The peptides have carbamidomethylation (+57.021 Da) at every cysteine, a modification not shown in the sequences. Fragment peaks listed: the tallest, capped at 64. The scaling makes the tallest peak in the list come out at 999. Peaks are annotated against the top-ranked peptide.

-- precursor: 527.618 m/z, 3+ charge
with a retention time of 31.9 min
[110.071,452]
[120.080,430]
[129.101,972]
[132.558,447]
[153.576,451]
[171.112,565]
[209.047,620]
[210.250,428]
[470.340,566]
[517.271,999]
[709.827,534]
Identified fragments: 517.271 = y(4), 171.112 = b(2), 129.101 = y(1)-H2O, 110.071 = imm H
Peptide call: IGVAAHHAGHLPSWK - possible, 60%

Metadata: The sample was obtained from Nitrospira moscoviensis. The sample: run type: fraction series; strain: M-1; genome: NZ_CP011801.1; material: cells; medium: NOB mineral salts medium with nitrite; setting: membrane bioreactor, steady state; extract: soluble protein fraction, high pH reversed-phase fractionated; fraction: high pH fraction 6. The sample was digested using trypsin. The measurements were made on Q Exactive.